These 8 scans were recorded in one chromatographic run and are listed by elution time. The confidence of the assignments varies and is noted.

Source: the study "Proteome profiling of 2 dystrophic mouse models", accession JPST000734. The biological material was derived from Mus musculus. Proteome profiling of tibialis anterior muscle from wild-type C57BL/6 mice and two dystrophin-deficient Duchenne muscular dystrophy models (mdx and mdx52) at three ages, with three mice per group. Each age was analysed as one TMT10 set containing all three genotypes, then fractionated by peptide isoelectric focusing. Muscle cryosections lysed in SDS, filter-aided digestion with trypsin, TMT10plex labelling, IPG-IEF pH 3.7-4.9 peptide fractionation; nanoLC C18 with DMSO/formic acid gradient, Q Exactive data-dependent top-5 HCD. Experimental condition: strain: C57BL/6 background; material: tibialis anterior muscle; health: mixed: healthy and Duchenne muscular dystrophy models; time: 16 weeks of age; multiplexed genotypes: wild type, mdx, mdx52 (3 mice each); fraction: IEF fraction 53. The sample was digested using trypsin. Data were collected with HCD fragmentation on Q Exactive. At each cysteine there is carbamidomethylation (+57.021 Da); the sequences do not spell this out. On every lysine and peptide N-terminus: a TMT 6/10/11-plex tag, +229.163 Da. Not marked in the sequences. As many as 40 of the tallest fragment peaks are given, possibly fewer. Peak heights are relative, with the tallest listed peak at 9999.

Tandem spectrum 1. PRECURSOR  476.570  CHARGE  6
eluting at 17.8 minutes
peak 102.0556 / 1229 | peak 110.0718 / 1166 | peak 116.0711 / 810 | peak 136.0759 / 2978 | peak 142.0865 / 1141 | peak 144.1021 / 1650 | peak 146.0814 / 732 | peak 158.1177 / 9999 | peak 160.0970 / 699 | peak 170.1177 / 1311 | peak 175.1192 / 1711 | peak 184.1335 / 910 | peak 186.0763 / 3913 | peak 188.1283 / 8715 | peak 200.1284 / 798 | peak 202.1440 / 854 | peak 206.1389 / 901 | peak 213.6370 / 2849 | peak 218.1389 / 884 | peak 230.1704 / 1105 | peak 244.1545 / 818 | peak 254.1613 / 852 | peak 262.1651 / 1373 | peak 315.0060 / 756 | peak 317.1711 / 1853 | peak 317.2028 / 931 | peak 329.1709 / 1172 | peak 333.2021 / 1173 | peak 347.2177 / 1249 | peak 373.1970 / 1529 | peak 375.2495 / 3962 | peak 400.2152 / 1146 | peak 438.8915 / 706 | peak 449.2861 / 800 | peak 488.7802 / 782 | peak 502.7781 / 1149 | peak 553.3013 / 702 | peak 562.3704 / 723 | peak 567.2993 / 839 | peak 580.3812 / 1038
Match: SHPRPAEEYEDDAERRSPTPER selected as M+1
Assignment confidence: uncertain, 60%
Precursor neutral mass: 2853.376 Da (M+1 peak)
Fragment annotation: 175.1192: y1; 400.2152: y10³⁺; 317.2028: b1; 502.7781: b7²⁺; 567.2993: b8²⁺; 102.0556: imm(E); 110.0718: imm(H); 136.0759: imm(Y); 230.1704: tag ion

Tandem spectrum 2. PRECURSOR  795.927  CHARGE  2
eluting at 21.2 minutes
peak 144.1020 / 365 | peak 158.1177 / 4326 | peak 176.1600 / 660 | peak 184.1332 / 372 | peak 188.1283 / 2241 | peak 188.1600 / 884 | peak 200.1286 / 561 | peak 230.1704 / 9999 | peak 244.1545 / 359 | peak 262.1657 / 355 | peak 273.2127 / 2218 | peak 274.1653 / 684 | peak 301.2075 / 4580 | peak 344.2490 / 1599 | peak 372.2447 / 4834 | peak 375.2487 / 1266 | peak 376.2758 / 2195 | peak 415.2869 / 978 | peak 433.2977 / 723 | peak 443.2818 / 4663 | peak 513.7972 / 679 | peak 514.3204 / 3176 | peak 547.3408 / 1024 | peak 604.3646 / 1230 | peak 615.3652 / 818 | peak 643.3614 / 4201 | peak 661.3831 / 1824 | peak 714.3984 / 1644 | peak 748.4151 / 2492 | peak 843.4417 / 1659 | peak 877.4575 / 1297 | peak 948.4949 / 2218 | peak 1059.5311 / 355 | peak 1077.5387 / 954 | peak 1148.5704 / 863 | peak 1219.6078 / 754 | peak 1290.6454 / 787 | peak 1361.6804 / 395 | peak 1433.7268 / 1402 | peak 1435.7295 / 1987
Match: AAAAEAESGGGGGK
Assignment confidence: secure, 99%
Theoretical neutral mass: 1589.8415 Da | Explained intensity: 78% | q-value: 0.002 | Precursor neutral mass: 1589.839 Da | Peptide ends: one end was not made by the enzyme
Fragment annotation: 376.2758: y1; 433.2977: y2; 547.3408: y4; 604.3646: y5; 661.3831: y6; 748.4151: y7; 877.4575: y8; 948.4949: y9; 1077.5387: y10; 1148.5704: y11; 1219.6078: y12; 1290.6454: y13; 301.2075: b1; 372.2447: b2; 443.2818: b3; 514.3204: b4; 643.3614: b5; 714.3984: b6; 843.4417: b7; 1059.5311: y10-H2O; 273.2127: a1; 344.2490: a2; 415.2869: a3; 615.3652: a5; 230.1704: tag ion

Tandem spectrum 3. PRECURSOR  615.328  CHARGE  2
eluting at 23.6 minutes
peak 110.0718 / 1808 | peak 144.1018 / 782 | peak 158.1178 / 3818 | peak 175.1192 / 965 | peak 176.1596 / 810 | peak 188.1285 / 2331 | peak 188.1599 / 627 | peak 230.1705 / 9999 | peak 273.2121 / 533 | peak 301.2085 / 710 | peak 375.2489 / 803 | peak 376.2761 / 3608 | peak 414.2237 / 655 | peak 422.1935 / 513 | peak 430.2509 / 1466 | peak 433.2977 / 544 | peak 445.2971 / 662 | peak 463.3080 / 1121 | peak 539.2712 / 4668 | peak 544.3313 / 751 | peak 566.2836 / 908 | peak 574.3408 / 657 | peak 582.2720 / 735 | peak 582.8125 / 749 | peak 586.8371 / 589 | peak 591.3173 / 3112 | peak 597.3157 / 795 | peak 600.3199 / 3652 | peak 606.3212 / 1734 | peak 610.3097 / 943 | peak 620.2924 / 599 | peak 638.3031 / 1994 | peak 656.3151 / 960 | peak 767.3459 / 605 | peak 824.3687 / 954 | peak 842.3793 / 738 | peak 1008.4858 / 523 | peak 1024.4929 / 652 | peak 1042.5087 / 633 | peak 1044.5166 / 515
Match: AEVAESK with a calcium ion in place of two protons (+37.947 Da) (unlocalised)
Assignment confidence: probable, 90%
Precursor neutral mass: 1228.641 Da
Fragment annotation: 376.2761: y1; 463.3080: y2; 301.2085: b1; 638.3031: b4; 767.3459: b5; 445.2971: y2-H2O; 574.3408: y3-H2O; 620.2924: b4-H2O; 273.2121: a1; 539.2712: a3; 610.3097: a4; 606.3212: precursor-H2O²⁺; 230.1705: tag ion

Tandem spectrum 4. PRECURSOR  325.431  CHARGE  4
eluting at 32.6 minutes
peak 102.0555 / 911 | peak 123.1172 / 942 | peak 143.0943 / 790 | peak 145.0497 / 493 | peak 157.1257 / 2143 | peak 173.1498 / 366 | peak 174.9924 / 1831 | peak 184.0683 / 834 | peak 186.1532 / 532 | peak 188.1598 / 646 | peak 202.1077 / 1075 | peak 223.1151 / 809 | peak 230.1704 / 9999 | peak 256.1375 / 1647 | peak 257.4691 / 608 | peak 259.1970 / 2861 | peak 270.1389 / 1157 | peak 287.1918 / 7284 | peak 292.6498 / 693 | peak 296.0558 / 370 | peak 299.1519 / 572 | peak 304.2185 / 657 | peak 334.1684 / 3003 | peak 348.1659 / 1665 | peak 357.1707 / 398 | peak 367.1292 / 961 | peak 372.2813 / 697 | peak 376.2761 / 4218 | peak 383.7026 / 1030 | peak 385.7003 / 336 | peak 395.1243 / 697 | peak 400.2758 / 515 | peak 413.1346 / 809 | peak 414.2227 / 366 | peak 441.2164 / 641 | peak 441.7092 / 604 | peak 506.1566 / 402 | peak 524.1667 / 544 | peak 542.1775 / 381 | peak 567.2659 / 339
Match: GLEQVEK, carrying a calcium ion in place of two protons (+37.947 Da) at an undetermined site
Assignment confidence: probable, 90%
Precursor neutral mass: 1297.695 Da
Fragment annotation: 376.2761: y1; 385.7003: y4²⁺; 287.1918: b1; 400.2758: b2; 441.2164: y5-H2O²⁺; 441.7092: y5-NH3²⁺; 259.1970: a1; 372.2813: a2; 395.1243: int(QVE(ca)); 524.1667: int(EQVE(ca)); 102.0555: imm(E); 230.1704: tag ion

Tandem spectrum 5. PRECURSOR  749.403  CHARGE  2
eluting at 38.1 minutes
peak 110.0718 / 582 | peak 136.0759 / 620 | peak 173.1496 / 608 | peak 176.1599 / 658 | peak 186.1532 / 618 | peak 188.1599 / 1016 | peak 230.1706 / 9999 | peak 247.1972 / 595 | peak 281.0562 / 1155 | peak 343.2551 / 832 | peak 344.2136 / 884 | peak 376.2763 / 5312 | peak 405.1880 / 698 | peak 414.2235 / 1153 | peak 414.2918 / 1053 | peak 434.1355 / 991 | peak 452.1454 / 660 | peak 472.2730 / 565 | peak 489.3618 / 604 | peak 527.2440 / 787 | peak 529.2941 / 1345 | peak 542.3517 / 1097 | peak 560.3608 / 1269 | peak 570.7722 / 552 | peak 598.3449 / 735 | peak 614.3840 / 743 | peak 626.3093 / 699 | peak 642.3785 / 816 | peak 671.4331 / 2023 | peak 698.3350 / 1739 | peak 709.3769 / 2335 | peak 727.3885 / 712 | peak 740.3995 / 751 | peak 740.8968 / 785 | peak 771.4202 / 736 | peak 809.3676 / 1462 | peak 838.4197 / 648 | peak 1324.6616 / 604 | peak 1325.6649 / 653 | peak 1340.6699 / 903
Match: not identified
Precursor neutral mass: 1496.791 Da

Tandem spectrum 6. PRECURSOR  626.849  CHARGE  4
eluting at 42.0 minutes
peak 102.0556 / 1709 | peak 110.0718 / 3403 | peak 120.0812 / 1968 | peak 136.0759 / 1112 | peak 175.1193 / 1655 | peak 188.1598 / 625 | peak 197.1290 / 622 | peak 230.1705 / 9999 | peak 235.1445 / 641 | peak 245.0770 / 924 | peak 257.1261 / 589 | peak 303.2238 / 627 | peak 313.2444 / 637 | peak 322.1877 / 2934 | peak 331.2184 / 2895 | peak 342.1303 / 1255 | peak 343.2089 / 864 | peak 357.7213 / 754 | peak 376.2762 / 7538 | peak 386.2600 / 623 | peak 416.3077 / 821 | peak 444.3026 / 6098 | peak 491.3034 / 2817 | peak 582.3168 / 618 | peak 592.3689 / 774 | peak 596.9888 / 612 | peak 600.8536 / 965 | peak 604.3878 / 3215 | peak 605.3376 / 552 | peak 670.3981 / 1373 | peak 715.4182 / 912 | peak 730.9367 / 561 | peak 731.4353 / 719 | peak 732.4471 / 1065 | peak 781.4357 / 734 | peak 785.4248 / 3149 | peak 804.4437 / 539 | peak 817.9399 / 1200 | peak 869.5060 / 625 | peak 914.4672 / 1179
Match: TLPEDEESFKHQLDK selected as M+1
Assignment confidence: secure, 99%
Theoretical neutral mass: 2502.3575 Da | Explained intensity: 80% | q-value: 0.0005 | Precursor neutral mass: 2503.367 Da (M+1 peak)
Fragment annotation: 376.2762: y1; 491.3034: y2; 604.3878: y3; 732.4471: y4; 869.5060: y5; 730.9367: y8²⁺; 331.2184: b1; 444.3026: b2; 670.3981: b4; 785.4248: b5; 914.4672: b6; 817.9399: b10²⁺; 715.4182: y4-NH3; 357.7213: y4-H2O²⁺; 303.2238: a1; 416.3077: a2; 245.0770: int(ED); 342.1303: int(PED); 592.3689: int(SFK); 102.0556: imm(E); 110.0718: imm(H); 120.0812: imm(F); 230.1705: tag ion; 731.4353: y8²⁺ isotope

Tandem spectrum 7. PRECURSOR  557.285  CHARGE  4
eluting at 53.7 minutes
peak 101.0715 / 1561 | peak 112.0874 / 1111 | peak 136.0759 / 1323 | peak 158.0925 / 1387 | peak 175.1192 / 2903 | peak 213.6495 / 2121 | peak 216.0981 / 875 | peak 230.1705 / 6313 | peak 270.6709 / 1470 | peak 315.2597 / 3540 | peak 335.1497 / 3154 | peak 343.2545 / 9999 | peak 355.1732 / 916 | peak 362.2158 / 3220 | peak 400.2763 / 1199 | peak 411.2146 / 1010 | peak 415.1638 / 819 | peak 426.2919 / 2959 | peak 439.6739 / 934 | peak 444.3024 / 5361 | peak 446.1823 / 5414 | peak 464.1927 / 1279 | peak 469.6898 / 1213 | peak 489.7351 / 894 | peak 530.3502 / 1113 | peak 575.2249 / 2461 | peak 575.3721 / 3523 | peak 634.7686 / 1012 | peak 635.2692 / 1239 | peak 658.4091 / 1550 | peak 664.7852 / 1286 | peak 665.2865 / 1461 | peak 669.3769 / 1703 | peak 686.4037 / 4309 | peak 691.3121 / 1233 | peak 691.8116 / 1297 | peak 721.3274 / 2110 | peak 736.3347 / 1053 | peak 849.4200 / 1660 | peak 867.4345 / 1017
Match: ITNQVIYLNPPIEECR plus a calcium ion in place of two protons (+37.947 Da), site not determined
Assignment confidence: probable, 90%
Precursor neutral mass: 2225.111 Da
Fragment annotation: 175.1192: y1; 335.1497: y2; 464.1927: y3; 469.6898: y7²⁺; 664.7852: y10²⁺; 721.3274: y11²⁺; 343.2545: b1; 444.3024: b2; 686.4037: b4; 158.0925: y1-NH3; 446.1823: y3-H2O; 426.2919: b2-H2O; 669.3769: b4-NH3; 315.2597: a1; 530.3502: a3; 658.4091: a4; 216.0981: int(TN); 101.0715: imm(Q); 112.0874: imm(R-NH3); 136.0759: imm(Y); 230.1705: tag ion; 665.2865: y10²⁺ isotope

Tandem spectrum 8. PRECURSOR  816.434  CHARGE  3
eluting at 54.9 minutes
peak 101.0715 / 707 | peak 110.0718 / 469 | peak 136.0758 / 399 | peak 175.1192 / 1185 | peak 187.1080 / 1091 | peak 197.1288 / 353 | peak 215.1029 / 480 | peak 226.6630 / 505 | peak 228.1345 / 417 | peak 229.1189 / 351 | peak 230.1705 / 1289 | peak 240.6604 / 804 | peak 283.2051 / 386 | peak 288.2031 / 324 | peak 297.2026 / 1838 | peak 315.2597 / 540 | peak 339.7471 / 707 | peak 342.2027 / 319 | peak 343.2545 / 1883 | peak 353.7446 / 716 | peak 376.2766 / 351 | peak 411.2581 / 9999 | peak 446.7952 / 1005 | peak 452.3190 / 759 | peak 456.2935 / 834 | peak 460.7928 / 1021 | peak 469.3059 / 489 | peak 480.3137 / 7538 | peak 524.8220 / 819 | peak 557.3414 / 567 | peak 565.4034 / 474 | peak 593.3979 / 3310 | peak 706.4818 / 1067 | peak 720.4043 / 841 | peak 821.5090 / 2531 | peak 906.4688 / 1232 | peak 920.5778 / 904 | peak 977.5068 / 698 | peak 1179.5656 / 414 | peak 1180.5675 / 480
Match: unassigned
Precursor neutral mass: 2446.280 Da